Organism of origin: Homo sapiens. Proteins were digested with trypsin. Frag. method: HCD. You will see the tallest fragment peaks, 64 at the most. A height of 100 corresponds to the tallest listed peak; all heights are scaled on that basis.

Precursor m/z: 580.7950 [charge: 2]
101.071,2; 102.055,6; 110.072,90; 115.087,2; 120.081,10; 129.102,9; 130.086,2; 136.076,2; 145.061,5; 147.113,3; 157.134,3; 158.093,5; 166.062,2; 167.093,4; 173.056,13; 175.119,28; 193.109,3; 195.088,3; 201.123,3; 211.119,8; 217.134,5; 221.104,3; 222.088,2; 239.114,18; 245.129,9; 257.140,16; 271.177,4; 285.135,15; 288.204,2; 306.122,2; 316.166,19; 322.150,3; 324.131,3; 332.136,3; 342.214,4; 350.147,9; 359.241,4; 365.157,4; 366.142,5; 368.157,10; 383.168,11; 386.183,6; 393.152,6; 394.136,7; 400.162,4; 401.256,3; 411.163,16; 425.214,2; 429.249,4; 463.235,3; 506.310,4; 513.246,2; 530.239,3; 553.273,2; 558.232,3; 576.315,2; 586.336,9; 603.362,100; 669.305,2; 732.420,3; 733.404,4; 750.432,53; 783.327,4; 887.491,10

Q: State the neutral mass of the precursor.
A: Evaluating 2 × (m/z − 1.00728) gives 1159.575 Da.

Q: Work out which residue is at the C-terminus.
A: Arginine, R.

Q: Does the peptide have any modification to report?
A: Yes. To be listed: carbamylation on the N-terminus.

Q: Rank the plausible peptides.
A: [+43.0058]-ETHFPFAIR
Confidence: 99%
Runners-up: nothing close

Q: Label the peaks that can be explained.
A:
175.119 → y1
288.204 → y2
359.241 → y3
506.310 → y4
603.362 → y5
750.432 → y6
887.491 → y7
173.056 → b1
411.163 → b3
558.232 → b4
158.093 → y1-NH3
271.177 → y2-NH3
342.214 → y3-NH3
586.336 → y5-NH3
733.404 → y6-NH3
393.152 → b3-H2O
145.061 → a1
383.168 → a3
530.239 → a4
211.119 → int TH-CO
217.134 → int FP-CO
221.104 → int TH-H2O
239.114 → int TH
245.129 → int FP
257.140 → int HF-CO
285.135 → int HF
316.166 → int PFA
386.183 → int THF
429.249 → int PFAI
463.235 → int FPFA
102.055 → Imm-E
110.072 → Imm-H
120.081 → Imm-F

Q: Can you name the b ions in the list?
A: b1, b3 and b4.

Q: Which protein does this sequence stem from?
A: HEAT repeat-containing protein 1 (HEATR1, Q9H583), residues 720 to 728.